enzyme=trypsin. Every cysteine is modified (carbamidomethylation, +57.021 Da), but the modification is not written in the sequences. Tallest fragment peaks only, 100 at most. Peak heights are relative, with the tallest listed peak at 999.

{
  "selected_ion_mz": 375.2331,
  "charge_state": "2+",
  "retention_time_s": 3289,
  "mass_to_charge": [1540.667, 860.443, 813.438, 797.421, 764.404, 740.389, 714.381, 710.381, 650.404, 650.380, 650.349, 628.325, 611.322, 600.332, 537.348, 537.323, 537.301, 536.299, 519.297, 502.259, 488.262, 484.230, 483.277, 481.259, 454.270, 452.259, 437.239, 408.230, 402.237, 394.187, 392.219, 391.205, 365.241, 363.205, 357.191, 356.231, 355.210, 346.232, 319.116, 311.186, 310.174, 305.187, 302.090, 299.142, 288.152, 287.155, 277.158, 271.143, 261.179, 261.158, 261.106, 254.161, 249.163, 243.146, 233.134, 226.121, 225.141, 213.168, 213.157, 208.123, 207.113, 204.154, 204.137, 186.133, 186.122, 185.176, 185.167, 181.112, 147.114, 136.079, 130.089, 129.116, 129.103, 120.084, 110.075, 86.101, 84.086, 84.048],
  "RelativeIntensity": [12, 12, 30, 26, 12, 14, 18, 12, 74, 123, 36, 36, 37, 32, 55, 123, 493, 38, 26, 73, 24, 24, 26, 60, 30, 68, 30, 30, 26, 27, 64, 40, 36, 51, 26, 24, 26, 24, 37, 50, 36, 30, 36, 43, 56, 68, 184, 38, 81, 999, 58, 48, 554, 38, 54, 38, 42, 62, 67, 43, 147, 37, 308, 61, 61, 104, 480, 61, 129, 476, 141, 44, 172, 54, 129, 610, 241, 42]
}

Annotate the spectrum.
147.114 (y1 +K), 204.137 (y2 +G), 261.158 (y3 +G), 537.301 (y5 +YI), 650.380 (y6 +L), 213.157 (b2 +VL), 129.103 (y1-H2O), 130.089 (y1-NH3), 186.122 (y2-H2O), 243.146 (y3-H2O), 356.231 (y4-H2O), 185.167 (a2)

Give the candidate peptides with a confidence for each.
VLYIGGK
Probability: 98%
Could also be: n/a

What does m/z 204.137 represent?
The m/z 204.137 peak is y2, meaning the last 2 residues (GK), charge 1+.

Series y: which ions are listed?
y1, y2, y3, y5 and y6.

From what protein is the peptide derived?
Putative outer membrane protein (homB, A9XT95, Helicobacter pylori), residues 88 to 94; number of other genes with the same peptide: 19.

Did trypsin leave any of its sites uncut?
The peptide contains none.